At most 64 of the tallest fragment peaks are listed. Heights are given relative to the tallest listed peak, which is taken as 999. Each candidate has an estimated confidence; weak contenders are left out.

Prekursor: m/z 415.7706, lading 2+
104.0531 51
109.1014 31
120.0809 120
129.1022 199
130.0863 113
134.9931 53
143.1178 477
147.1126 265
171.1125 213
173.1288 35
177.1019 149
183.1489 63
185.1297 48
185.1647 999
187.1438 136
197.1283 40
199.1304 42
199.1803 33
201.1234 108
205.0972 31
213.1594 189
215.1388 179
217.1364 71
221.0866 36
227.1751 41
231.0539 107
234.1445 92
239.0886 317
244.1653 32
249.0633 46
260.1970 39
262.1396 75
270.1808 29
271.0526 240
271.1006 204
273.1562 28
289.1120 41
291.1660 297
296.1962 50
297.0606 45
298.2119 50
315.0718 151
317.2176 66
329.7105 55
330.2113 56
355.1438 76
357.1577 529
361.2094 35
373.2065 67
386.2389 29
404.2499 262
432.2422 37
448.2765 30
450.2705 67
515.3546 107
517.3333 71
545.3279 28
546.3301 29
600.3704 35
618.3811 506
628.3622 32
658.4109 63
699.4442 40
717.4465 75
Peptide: LVTLIGSK
How sure: 99%
PTMs: none
Chemical formula: C38H71N9O11
Theoretical neutral mass: 829.5273 Da
Precursor error: -0.8 ppm
Cleavages seen: 7 of 7
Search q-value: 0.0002
Observed mass: 829.527 Da
Peak identities:
  129.1022 y1-H2O
  130.0863 y1-NH3
  147.1126 y1
  185.1647 a2
  213.1594 b2
  234.1445 y2
  273.1562 y3-H2O
  291.1660 y3
  296.1962 b3-H2O
  386.2389 y4-H2O
  404.2499 y4
  517.3333 y5
  600.3704 y6-H2O
  618.3811 y6
  699.4442 y7-H2O
  717.4465 y7
Further peaks fit a co-eluting peptide: VALLAVDK, charge 2, m/z 414.76; its peaks: b2 171.1125, y2 262.1396, y3 361.2094, y4 432.2422, y5 545.3279, y6 658.4109

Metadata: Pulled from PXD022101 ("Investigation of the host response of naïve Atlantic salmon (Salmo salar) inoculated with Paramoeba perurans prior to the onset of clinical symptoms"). Sample species: Salmo salar. Sample conditions: material: blood serum. The peptides come from proteins digested with trypsin. Acquisition details: instrument Q Exactive, fragmentation HCD.